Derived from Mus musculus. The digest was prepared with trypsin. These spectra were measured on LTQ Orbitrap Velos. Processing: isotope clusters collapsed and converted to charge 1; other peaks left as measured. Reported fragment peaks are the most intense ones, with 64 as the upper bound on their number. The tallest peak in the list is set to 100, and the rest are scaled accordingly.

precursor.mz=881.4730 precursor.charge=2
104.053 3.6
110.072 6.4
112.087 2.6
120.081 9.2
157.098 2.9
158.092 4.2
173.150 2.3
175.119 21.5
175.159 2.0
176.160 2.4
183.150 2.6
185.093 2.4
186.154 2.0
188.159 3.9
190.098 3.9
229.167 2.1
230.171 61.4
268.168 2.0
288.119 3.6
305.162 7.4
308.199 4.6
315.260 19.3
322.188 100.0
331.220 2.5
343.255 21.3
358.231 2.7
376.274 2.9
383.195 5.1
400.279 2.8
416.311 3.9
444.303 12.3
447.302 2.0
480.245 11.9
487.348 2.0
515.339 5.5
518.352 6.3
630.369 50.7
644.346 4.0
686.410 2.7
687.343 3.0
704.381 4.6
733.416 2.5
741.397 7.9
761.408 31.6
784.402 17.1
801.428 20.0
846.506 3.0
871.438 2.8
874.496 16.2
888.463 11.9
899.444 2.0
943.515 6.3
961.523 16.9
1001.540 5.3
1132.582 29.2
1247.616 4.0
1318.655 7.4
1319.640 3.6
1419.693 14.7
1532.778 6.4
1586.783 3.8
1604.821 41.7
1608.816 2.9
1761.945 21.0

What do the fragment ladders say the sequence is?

The uncharged mass of the precursor at m/z 881.4730 (2+) is 1760.931 Da.

y ladder, starting at 19.018 for water plus a proton, read from the C-terminus:
y1 175.119: +156.101 = R
y2 322.188: +147.069 = F
y 704.381: +382.193 = a gap that this step does not resolve
y 801.428: +97.047 = P
y 888.463: +87.035 = S
y 1001.540: +113.077 = L/I
y 1132.582: +131.042 = M
y 1247.616: +115.034 = D
y 1318.655: +71.039 = A
y 1419.693: +101.038 = T
MH+ minus the last y ion: 342.25 = L/I with the terminal +229.16

Series: b; read from: N-terminus; start: a proton (1.007):
b1 343.255: +342.248 = L/I with the terminal +229.16
b2 444.303: +101.048 = T
b3 515.339: +71.036 = A
b4 630.369: +115.030 = D
b5 761.408: +131.039 = M
b6 874.496: +113.088 = L/I
b7 961.523: +87.027 = S

Putting the steps together: [+229.1629]-LTADMLSP(382.193 Da)FR. This is not a full sequence. Read L as L or I.

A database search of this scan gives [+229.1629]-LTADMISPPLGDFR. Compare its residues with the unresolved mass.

382.193: PLGD, 382.185 by calculation
The whole peptide comes to 1760.933 Da, against 1760.931 measured.

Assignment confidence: 0.99
Annotation:
y2: 322.188
tag ion: 230.171
b4: 630.369
b5: 761.408
y10: 1132.582
y1: 175.119
b1: 343.255
precursor: 1761.945
y7: 801.428
a1: 315.260
y7-NH3: 784.402
b7: 961.523
b6: 874.496
y13: 1419.693
b2: 444.303
y8: 888.463
PPLGD internal: 480.245
immonium F: 120.081
y2-NH3: 305.162
y12: 1318.655
b7-H2O: 943.515
b3: 515.339
y9: 1001.540
PLGD internal: 383.195
y6: 704.381
PPL internal: 308.199
y1-NH3: 158.092
y11: 1247.616
a2: 416.311
TAD internal: 288.119
immonium M: 104.053
y6-NH3: 687.343
SP-CO internal: 157.098
y8-NH3: 871.438
immonium R-NH3: 112.087
a5: 733.416
SP internal: 185.093
a3: 487.348
PLG internal: 268.168